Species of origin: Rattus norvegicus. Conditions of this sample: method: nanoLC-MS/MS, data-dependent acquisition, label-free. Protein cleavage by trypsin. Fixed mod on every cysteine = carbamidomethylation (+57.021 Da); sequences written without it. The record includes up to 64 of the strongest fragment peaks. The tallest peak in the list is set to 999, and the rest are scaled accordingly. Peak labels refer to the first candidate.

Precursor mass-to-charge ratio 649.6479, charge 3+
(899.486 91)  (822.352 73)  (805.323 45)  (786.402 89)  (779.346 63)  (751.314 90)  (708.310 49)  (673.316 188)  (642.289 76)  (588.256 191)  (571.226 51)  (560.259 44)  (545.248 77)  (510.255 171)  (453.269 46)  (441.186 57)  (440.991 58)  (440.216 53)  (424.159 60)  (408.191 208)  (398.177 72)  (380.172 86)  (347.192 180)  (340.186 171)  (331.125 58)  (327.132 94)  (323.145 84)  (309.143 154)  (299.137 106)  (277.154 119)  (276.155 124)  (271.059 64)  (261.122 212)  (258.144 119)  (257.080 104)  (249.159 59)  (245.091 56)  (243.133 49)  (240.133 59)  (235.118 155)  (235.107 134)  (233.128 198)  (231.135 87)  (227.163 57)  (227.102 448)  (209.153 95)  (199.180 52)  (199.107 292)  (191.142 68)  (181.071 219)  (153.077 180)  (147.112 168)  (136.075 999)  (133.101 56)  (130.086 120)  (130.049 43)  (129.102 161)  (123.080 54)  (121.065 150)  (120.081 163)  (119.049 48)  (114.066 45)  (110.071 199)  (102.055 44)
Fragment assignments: immonium E at 102.055; immonium H at 110.071; immonium F at 120.081; y1-H2O at 129.102; y1-NH3 at 130.086; immonium Y at 136.075; y1 at 147.112; a1 at 153.077; b1 at 181.071; int. PE-CO at 199.107; int. PE at 227.102; int. PY-CO at 233.128; int. YA at 235.107; int. EL at 243.133; int. LY-CO at 249.159; y2-H2O at 258.144; int. PY at 261.122; y2 at 276.155; int. LY at 277.154; int. YY-CO at 299.137; int. YY at 327.132; int. PEL at 340.186; y3 at 347.192; int. PYF at 408.191; int. LYY at 440.216; b3 at 441.186; int. PELL at 453.269; y4 at 510.255; a4 at 560.259; b4 at 588.256; int. PYFYA at 642.289; y5 at 673.316; b5 at 751.314; y6 at 786.402; b6 at 822.352; y7 at 899.486
First choice: [+43.0058]-HPYFYAPELLYYAEK - 0.85; else anything else - 0.15
Mods: carbamylation on the N-terminus | Error: -1.6 ppm | Explained intensity: 74% | Cleavages seen: 12 of 14 | From protein: Albumin (Alb, P02770) | Position in protein: 170-184 | Taxon: Rattus norvegicus